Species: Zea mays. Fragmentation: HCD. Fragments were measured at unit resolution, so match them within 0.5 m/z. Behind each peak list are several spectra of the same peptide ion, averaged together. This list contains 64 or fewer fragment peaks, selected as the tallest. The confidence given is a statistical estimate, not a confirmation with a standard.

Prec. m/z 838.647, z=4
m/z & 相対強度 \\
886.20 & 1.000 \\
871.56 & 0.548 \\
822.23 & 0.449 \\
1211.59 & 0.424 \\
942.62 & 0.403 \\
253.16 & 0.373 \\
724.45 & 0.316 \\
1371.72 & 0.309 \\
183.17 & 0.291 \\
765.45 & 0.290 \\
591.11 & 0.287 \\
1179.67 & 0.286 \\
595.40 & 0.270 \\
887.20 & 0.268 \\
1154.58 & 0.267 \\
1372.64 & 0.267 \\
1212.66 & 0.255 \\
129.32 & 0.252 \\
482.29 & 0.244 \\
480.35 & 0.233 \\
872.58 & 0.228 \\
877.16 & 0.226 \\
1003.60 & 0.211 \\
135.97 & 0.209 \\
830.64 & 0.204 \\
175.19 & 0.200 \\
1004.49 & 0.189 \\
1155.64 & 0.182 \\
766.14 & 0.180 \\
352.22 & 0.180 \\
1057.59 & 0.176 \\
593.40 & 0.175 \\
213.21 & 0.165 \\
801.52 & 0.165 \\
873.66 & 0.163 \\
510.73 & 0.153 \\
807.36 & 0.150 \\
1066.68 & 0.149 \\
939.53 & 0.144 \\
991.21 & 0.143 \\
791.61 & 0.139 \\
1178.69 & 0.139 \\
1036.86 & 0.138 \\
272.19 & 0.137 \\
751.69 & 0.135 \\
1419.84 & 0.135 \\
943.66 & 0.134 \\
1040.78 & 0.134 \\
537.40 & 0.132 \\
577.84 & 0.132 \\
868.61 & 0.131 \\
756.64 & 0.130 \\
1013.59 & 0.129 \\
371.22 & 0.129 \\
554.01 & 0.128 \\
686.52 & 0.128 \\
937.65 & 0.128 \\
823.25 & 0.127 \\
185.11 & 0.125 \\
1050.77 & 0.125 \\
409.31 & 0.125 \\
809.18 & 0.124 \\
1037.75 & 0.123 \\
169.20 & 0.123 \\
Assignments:
175.19	y(1) +R
482.29	y(3) +FC[Carbamidomethyl]
595.40	y(4) +L
724.45	y(5) +E
871.56	y(6) +F
942.62	y(7) +A
1057.59	y(8) +D
1154.58	y(9) +P
577.84	y(9)++
1211.59	y(10) +G
1371.72	y(11) +C[Carbamidomethyl]
686.52	y(11)++
791.61	y(13)++ +PL
253.16	b(2) +DH
352.22	b(3) +V
409.31	b(4) +G
480.35	b(5) +A
593.40	b(6) +I
1013.59	b(10)
765.45	b(14)++
822.23	b(15)++ +L
886.20	b(16)++ +Q
991.21	b(18)++ +PL
756.64	b(14)-H2O++
877.16	b(16)-H2O++ or b(24)+++
872.58	y(6) M+1
943.66	y(7) M+1
1155.64	y(9) M+1
1212.66	y(10) M+1
1372.64	y(11) M+1
Putative peptide: DHVGAIASFDHHLELQPLC[Carbamidomethyl]GPDAFELFC[Carbamidomethyl]R
P(correct): 99%
Other contenders: none close
PTMs: carbamidomethylation on C19 and carbamidomethylation on C28
Monoisotopic mass: 3350.5601 Da
Order not fixed by the main ion series: D1-H2, A7-D10, H11-E14, P17-L18, F27-C28